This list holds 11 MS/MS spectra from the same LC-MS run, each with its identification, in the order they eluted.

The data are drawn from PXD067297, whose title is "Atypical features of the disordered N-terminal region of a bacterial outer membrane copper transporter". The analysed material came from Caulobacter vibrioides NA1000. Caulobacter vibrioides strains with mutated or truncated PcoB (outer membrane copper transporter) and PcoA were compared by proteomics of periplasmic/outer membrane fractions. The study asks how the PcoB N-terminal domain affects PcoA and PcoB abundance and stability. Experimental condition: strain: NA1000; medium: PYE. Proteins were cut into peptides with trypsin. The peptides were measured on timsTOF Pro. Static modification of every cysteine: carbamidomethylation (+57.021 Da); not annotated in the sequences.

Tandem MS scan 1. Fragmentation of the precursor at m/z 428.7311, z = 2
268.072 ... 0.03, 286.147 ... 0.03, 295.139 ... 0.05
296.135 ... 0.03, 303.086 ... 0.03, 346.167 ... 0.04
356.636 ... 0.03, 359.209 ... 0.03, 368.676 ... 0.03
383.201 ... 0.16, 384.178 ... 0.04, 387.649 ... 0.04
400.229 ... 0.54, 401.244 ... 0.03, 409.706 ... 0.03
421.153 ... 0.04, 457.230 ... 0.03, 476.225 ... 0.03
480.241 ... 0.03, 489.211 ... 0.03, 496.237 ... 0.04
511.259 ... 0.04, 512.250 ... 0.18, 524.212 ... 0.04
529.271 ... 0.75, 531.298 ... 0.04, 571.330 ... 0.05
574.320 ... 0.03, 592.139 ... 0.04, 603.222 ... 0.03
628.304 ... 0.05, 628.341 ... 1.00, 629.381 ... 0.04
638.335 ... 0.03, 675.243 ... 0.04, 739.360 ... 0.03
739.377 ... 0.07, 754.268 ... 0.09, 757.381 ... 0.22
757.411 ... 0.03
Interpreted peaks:
- 400.229: y4
- 529.271: y5 +E
- 628.341: y6 +V
- 757.381: y7 +E
- 457.230: b4
- 383.201: y4-NH3
- 511.259: y5-H2O
- 512.250: y5-NH3
- 739.377: y7-H2O
- 496.237: b5-H2O
Match: VEVEGPAR, near certain
Mods: none; Calculated monoisotopic mass: 855.4450 Da; Explained intensity: 73%; Backbone bonds with an ion: 4 of 7; From protein: Homogentisate 1,2-dioxygenase (hmgA, B8H072); Organism: Caulobacter vibrioides

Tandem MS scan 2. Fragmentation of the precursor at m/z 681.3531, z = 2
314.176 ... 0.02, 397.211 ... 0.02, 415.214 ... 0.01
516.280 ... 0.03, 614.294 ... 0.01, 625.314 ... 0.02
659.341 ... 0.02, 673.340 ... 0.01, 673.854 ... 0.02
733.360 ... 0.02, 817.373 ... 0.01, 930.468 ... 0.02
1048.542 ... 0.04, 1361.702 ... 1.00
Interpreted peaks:
- 733.360: y6
- 1048.542: y9 +TLT
- 314.176: b3 +IAE
- 415.214: b4 +T
- 614.294: y5-H2O
- 817.373: y7-NH3
- 930.468: y8-NH3
- 397.211: b4-H2O
- 1361.702: prec
Match: IAETLTTDDARR, very likely
Mods: none; Calculated monoisotopic mass: 1360.6947 Da; Explained intensity: 92%; Backbone bonds with an ion: 3 of 11; From protein: tRNA N6-adenosine threonylcarbamoyltransferase (tsaD, Q9ABZ9); Organism: Caulobacter vibrioides

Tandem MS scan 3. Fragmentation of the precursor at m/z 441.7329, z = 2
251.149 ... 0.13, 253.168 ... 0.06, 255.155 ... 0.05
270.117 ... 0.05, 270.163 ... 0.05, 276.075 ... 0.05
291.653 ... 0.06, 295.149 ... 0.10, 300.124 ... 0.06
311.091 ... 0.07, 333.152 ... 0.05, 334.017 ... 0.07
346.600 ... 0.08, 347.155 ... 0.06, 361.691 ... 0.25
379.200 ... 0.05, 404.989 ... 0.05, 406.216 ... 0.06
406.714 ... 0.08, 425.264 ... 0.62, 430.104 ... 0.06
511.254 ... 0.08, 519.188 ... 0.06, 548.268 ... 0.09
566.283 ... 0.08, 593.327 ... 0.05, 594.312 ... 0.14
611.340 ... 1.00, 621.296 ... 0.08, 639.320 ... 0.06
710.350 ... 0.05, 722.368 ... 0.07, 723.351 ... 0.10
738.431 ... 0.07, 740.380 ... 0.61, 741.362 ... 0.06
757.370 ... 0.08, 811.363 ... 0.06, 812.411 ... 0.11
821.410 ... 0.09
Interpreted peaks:
- 425.264: y3 +LHR
- 611.340: y4 +W
- 740.380: y5 +E
- 406.216: y6 2+ +A
- 295.149: y2-NH3
- 593.327: y4-H2O
- 594.312: y4-NH3
- 722.368: y5-H2O
- 723.351: y5-NH3
- 361.691: y5-H2O 2+
- 251.149: internal LH
Match: AAEWLHR, near certain
Mods: none; Calculated monoisotopic mass: 881.4508 Da; Explained intensity: 62%; Backbone bonds with an ion: 4 of 6; From protein: Tetratricopeptide repeat family protein (CCNA_01479, A0A0H3C7F9); Organism: Caulobacter vibrioides

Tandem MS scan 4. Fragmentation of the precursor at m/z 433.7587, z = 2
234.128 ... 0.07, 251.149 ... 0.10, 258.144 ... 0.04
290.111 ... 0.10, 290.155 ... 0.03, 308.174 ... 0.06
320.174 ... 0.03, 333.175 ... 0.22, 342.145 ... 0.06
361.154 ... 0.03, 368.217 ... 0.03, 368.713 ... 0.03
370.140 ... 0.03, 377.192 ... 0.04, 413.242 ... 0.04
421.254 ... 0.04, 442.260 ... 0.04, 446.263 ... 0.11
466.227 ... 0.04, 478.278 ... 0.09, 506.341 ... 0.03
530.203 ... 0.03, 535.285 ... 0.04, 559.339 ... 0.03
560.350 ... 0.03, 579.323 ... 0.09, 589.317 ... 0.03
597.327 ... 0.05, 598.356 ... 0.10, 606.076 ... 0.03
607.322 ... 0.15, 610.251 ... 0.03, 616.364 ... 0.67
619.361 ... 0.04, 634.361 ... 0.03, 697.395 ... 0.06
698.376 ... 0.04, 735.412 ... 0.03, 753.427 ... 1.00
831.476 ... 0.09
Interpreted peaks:
- 333.175: y3 +GEK
- 446.263: y4 +L
- 559.339: y5 +L
- 616.364: y6 +G
- 753.427: y7 +H
- 251.149: b2 +IH
- 308.174: b3 +G
- 421.254: b4 +L
- 258.144: y2-H2O
- 598.356: y6-H2O
- 735.412: y7-H2O
- 368.217: y7-H2O 2+
- 290.155: b3-H2O
Match: IHGLLGEK, near certain
Mods: none; Calculated monoisotopic mass: 865.5022 Da; Explained intensity: 64%; Backbone bonds with an ion: 5 of 7; From protein: Glutamate synthase [NADPH] large chain (gltB, A0A0H3CDU5); Organism: Caulobacter vibrioides

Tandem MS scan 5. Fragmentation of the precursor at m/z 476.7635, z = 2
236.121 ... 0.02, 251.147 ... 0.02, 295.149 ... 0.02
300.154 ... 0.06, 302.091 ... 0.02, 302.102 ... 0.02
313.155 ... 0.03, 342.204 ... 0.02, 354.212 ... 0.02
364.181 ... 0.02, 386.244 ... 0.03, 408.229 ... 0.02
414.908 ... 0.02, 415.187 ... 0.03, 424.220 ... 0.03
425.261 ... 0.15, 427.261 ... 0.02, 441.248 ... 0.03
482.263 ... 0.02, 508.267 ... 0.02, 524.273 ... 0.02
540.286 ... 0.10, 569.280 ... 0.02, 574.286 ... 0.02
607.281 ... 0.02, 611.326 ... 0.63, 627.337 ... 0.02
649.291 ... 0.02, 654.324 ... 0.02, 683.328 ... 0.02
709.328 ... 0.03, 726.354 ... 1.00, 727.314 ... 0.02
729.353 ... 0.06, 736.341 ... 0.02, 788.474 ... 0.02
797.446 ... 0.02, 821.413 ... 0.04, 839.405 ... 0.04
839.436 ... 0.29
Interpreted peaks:
- 425.261: y3 +LHR
- 540.286: y4 +D
- 611.326: y5 +A
- 726.354: y6 +D
- 839.436: y7 +L
- 342.204: b3 +LLD
- 295.149: y2-NH3
- 709.328: y6-NH3
- 300.154: internal LDA
Match: LLDADLHR, near certain
Mods: none; Calculated monoisotopic mass: 951.5138 Da; Explained intensity: 76%; Backbone bonds with an ion: 5 of 7; From protein: Glutathione-regulated potassium-efflux system protein kefB (kefB, A0A0H3C409); Organism: Caulobacter vibrioides

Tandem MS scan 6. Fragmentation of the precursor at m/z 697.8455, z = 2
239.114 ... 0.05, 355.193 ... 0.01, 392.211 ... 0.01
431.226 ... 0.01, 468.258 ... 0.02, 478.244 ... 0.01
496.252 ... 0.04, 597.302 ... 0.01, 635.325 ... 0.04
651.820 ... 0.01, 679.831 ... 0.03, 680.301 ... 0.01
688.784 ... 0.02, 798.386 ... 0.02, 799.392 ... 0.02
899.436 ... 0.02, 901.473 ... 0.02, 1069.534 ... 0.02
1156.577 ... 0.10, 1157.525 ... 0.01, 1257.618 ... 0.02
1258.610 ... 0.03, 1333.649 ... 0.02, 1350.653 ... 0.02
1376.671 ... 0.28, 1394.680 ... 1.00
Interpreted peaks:
- 635.325: y5
- 798.386: y6 +Y
- 899.436: y7 +T
- 1069.534: y9 +GL
- 1156.577: y10 +S
- 1257.618: y11 +T
- 239.114: b2 +HT
- 496.252: b5 +SGL
- 597.302: b6 +T
- 478.244: b5-H2O
- 468.258: a5
- 1394.680: prec
Match: HTSGLTYGFQQR, near certain
Mods: none; Calculated monoisotopic mass: 1393.6739 Da; Explained intensity: 73%; Backbone bonds with an ion: 6 of 11; From protein: Beta-lactamase family protein (CCNA_03294, A0A0H3CB89); Organism: Caulobacter vibrioides

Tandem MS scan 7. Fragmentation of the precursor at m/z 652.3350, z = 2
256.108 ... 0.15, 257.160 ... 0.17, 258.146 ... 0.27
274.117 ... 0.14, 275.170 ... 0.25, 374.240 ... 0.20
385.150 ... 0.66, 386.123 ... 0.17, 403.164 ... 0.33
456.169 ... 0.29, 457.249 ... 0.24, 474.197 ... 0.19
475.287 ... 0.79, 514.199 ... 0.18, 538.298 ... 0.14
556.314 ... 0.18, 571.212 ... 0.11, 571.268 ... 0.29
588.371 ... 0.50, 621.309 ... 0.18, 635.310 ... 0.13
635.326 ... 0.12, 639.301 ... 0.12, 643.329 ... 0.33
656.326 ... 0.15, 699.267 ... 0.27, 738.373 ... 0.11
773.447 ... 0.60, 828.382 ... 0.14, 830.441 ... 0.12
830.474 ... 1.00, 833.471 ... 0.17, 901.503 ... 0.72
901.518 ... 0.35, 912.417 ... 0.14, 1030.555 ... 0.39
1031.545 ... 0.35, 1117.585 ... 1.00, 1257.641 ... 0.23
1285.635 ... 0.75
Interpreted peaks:
- 275.170: y2 +QK
- 374.240: y3 +V
- 475.287: y4 +T
- 588.371: y5 +I
- 773.447: y7 +GQ
- 830.474: y8 +G
- 901.503: y9 +A
- 1030.555: y10 +E
- 1117.585: y11 +S
- 274.117: b2 +WS
- 403.164: b3 +E
- 474.197: b4 +A
- 257.160: y2-H2O
- 258.146: y2-NH3
- 256.108: b2-H2O
- 385.150: b3-H2O
- 699.267: b7-NH3
- 912.417: b9-H2O
- 643.329: prec-H2O 2+
Match: WSEAGGQITVQK, near certain
Mods: none; Calculated monoisotopic mass: 1302.6568 Da; Explained intensity: 64%; Backbone bonds with an ion: 9 of 11; From protein: DUF2125 domain-containing protein (CCNA_02304, A0A0H3CBR5); Organism: Caulobacter vibrioides

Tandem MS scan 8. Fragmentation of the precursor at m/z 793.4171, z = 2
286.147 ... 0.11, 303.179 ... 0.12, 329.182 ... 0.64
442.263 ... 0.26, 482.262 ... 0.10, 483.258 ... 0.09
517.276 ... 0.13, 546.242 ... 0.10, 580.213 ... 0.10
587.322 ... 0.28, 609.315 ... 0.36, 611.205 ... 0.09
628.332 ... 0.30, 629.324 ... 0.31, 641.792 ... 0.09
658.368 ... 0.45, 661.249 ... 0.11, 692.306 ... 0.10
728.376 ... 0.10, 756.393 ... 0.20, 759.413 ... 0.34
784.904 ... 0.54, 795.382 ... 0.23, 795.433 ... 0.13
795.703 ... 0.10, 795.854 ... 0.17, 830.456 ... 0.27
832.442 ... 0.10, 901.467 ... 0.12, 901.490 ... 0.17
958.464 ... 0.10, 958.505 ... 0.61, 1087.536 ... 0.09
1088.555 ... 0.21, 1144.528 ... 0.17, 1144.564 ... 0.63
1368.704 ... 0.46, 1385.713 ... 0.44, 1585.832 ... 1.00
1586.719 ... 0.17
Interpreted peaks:
- 303.179: y3 +AGR
- 587.322: y6 +ANV
- 658.368: y7 +A
- 759.413: y8 +T
- 830.456: y9 +A
- 901.490: y10 +A
- 958.505: y11 +G
- 1087.536: y12 +E
- 1144.564: y13 +G
- 629.324: y14 2+ +I
- 1385.713: y15 +Q
- 329.182: b3 +TVQ
- 442.263: b4 +I
- 628.332: b6 +GE
- 756.393: b8 +GA
- 286.147: y3-NH3
- 1368.704: y15-NH3
- 482.262: b5-NH3
- 784.904: prec-NH3 2+
- 1585.832: prec
Match: TVQIGEGAATAANVAGR, near certain
Mods: none; Calculated monoisotopic mass: 1584.8220 Da; Explained intensity: 72%; Backbone bonds with an ion: 11 of 16; From protein: Polysaccharide biosynthesis protein (CCNA_02361, A0A0H3C9M2); Organism: Caulobacter vibrioides

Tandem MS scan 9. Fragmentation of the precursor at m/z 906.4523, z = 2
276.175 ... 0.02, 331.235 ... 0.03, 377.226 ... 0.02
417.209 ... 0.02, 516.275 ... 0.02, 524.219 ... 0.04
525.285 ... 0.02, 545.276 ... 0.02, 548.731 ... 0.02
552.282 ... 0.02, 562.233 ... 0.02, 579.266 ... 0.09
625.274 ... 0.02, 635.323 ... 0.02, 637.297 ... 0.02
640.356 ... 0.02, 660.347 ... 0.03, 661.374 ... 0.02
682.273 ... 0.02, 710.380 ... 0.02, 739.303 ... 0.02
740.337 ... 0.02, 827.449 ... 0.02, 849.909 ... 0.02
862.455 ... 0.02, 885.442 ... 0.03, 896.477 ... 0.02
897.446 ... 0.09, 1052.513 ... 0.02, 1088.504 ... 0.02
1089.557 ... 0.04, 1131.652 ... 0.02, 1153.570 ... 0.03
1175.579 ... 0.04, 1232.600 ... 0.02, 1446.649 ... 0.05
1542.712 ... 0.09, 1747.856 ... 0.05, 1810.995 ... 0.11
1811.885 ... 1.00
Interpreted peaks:
- 331.235: y3 +ALK
- 862.455: y9
- 1175.579: y12 +SPE
- 1232.600: y13 +G
- 1542.712: y15 +M(+15.99)Y
- 849.909: y17 2+ +GV
- 417.209: b4
- 637.297: b6 +YG
- 516.275: b5-CH4SO
- 897.446: prec-H2O 2+
Match: IGVM(+15.99)YGSPETTTGGNALK, very likely
Mods: oxidation on M4; Calculated monoisotopic mass: 1810.8771 Da; Explained intensity: 17%; Backbone bonds with an ion: 7 of 17; From protein: Protein RecA (recA, B8H3I7); Organism: Caulobacter vibrioides

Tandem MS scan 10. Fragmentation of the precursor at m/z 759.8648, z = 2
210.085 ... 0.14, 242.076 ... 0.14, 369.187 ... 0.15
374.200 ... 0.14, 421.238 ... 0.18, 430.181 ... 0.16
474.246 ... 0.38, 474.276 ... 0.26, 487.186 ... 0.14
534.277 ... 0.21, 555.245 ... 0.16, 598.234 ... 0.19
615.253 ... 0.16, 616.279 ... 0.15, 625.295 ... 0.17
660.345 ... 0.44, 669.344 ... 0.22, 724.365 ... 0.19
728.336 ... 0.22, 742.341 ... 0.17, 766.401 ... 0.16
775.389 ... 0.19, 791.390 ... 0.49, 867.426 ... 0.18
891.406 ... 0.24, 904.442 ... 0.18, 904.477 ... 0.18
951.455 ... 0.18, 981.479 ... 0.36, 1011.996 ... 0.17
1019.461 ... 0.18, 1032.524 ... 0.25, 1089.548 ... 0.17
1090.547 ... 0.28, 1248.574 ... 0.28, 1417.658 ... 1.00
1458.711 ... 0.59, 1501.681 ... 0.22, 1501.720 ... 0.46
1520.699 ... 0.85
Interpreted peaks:
- 474.276: y3 +LWR
- 660.345: y5 +GE
- 791.390: y6 +M
- 904.477: y7 +L
- 1032.524: y8 +Q
- 1089.548: y9 +G
- 625.295: y10 2+ +C
- 1417.658: y12 +PA
- 430.181: b4
- 615.253: b6 +GQ
- 728.336: b7 +L
- 616.279: y10-H2O 2+
- 598.234: b6-NH3
Match: TPACGQLMGELWR, near certain
Mods: only the fixed ones; Calculated monoisotopic mass: 1517.7119 Da; Explained intensity: 36%; Backbone bonds with an ion: 8 of 12; From protein: N-succinylglutamate 5-semialdehyde dehydrogenase 1 (astD1, Q9AAL5); Organism: Caulobacter vibrioides

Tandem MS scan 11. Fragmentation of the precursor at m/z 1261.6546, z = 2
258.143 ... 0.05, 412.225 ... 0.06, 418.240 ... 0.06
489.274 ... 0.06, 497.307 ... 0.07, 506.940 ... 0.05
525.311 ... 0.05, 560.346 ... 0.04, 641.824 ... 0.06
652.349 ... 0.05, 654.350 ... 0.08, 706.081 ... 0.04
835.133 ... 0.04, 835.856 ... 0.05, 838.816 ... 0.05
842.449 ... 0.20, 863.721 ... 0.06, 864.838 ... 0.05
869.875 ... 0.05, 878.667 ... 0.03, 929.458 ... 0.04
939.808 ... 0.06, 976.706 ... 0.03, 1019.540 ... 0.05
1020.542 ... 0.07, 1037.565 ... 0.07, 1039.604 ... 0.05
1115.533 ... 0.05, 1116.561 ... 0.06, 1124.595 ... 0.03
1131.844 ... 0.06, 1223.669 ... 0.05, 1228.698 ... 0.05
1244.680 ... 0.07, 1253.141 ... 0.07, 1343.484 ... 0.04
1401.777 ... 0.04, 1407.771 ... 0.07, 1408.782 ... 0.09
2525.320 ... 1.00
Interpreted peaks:
- 418.240: y4
- 489.274: y5 +A
- 842.449: y9
- 1115.533: y12 +GES
- 412.225: b5
- 525.311: b6 +I
- 654.350: b7 +E
- 1037.565: b11
- 1124.595: b12 +S
- 1407.771: b15 +GLL
- 1019.540: b11-H2O
- 1020.542: b11-NH3
- 497.307: a6
- 1253.141: prec-NH3 2+
- 258.143: internal LSG
- 1408.782: b15 isotope
Match: APATAIEQAALSGLLGESPNAAAAATR, very likely
Mods: none; Calculated monoisotopic mass: 2521.3136 Da; Explained intensity: 35%; Backbone bonds with an ion: 9 of 26; From protein: DNA gyrase subunit B (gyrB, B8GXQ0); Organism: Caulobacter vibrioides